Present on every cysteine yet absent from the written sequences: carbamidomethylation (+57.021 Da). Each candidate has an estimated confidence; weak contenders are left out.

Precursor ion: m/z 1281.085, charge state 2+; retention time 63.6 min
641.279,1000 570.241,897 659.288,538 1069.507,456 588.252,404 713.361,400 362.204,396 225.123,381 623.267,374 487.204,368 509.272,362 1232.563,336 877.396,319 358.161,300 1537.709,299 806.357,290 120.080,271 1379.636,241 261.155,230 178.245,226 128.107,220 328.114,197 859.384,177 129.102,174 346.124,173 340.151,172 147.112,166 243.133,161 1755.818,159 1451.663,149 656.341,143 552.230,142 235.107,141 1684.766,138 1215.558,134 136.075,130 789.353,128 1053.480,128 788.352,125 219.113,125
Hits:
1. [+42.0106]-LSDETAFAFSAFYGGQNGFFTNK (90%)
Modified residues: acetylation on the N-terminus
Formula: C119H161N27O37
Calculated monoisotopic mass: 2560.1547 Da
Share of listed intensity explained: 90%
Measured neutral mass: 2560.155 Da
Fragment assignments:
mz,ion
641.279,b6-18
570.241,b5-18
659.288,b6
1069.507,y10
588.252,b5
713.361,y6
362.204,y3
225.123,b2-18
487.204,b4
509.272,y4
1232.563,y11
877.396,b8
358.161,b3
1537.709,y14
806.357,b7
120.080,imm. F
1379.636,y12
261.155,y2
128.107,a1
328.114,int(DET-18)
859.384,b8-18
129.102,y1-18
346.124,int(DET)
340.151,b3-18
147.112,y1
243.133,b2
1755.818,y16
656.341,y5
235.107,int(FS)
1684.766,y15
136.075,imm. Y
789.353,b7-18 iso1
788.352,b7-18
219.113,int(AF)

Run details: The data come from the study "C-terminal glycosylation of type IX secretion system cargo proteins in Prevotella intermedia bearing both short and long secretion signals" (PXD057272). Derived from Prevotella intermedia ATCC 25611 = DSM 20706. Digestion protease: trypsin. Which instrument? Orbitrap Fusion Lumos.